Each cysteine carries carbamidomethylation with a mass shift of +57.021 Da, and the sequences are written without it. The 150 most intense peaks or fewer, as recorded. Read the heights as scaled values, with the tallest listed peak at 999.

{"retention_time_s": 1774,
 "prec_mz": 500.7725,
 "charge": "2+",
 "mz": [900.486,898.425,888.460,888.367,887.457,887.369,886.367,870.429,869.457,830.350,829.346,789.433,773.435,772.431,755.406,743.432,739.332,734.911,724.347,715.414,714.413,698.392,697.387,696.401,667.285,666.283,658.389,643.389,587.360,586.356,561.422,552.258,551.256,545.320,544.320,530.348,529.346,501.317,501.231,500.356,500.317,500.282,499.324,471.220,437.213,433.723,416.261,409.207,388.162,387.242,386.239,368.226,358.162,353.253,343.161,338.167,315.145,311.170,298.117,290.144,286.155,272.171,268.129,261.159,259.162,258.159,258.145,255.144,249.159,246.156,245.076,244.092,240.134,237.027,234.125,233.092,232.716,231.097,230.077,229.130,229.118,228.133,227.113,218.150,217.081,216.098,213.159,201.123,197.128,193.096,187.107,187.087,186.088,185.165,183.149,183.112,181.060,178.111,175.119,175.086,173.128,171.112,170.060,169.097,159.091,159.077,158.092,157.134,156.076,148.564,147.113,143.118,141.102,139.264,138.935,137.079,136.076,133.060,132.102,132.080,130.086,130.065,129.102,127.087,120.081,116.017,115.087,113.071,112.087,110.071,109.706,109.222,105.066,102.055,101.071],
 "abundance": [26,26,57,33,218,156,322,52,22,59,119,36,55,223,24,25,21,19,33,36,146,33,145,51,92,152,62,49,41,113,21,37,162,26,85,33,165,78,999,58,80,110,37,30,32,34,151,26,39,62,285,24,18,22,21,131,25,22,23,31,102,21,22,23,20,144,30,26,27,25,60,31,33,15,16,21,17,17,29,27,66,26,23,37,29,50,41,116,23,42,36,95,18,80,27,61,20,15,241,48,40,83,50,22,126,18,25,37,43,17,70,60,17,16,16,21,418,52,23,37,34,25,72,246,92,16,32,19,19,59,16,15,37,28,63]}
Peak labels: y1 +R (175.119) | y2 +A (246.156) | y4 +GL (416.261) | y5 +L (529.346) | y6 +E (658.389) | y7 +N (772.431) | y8 +D (887.457) | b2 +ID (229.118) | b3 +N (343.161) | y1-NH3 (158.092) | y2-NH3 (229.130) | y8-NH3 (870.429) | a2 (201.123) | imm. E (102.055) | imm. R-NH3 (112.087) | y5 M+1 (530.348) | y7 M+1 (773.435) | y8 M+1 (888.460)
Top candidate: IDNELGLAR 99%
Theoretical neutral mass: 999.5349 Da; Mass error: -4.5 ppm; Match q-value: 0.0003; Organism: Mycobacterium tuberculosis
Likely interfering peptide: LGYDNFDR [z=2] - b2 (171.112) | y2 (290.144) | y3 (437.213) | y4 (551.256) | y5 (666.283) | y6 (829.346) | y7 (886.367)

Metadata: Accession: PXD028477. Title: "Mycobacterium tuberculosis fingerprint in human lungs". Species in the dataset: Homo sapiens and Mycobacterium tuberculosis H37Rv. The sample: material: exhaled breath condensate; extract: total protein, trypsin digest. The digestion used trypsin. Acquisition was done on Q Exactive HF-X.